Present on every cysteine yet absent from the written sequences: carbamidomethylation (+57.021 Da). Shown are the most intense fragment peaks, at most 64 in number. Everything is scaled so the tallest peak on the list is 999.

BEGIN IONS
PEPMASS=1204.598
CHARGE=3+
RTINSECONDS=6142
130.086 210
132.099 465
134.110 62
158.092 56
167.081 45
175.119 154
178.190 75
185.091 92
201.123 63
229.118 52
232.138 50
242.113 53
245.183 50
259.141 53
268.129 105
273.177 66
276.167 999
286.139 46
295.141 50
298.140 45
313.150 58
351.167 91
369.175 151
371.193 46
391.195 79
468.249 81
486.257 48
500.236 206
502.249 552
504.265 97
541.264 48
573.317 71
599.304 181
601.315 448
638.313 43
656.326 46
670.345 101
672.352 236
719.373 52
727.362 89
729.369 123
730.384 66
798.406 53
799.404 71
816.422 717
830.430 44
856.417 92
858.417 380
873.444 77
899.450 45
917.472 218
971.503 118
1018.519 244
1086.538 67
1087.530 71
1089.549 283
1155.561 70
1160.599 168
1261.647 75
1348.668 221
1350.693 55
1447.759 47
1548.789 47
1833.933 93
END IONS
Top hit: (me2+4)-EINDVAGEIDSVTSSGTAPSTTVSTAATTPGSAIDTR - 0.40 / something unlisted - 0.60
Neutral mass: 3610.772 Da
Ions assigned:
* 276.167 = y2
* 816.422 = y8
* 1089.549 = y11
* 1018.519 = y10
* 1348.668 = y14
* 917.472 = y9
* 1160.599 = y12
* 175.119 = y1
* 504.265 = b4
* 1833.933 = y19
* 185.091 = PS internal
* 391.195 = y3
* 1261.647 = y13
* 799.404 = y8-NH3
* 201.123 = VT internal
* 134.110 = a1
* 313.150 = PGSA internal
* 158.092 = y1-NH3
* 259.141 = y2-NH3
* 798.406 = y8-H2O
* 242.113 = PGS internal
* 719.373 = y7
* 229.118 = ID internal
* 486.257 = b4-H2O
* 541.264 = PGSAID internal
* 1447.759 = y15
* 1548.789 = y16
* 371.193 = AGEI internal
* 286.139 = DVA internal
* 899.450 = y9-H2O
* 167.081 = PS-H2O internal

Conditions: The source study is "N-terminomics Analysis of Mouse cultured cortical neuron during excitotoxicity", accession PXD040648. Sample origin: Mus musculus. The sample: strain: C57BL/6; material: primary cortical neurons (embryonic, 7 days in vitro); medium: neurobasal medium with B27; extract: N-terminal peptide enrichment (TAILS); fraction: fraction 1. The enzyme used for digestion was trypsin. Fragment spectra were generated by HCD and measured on LTQ Orbitrap.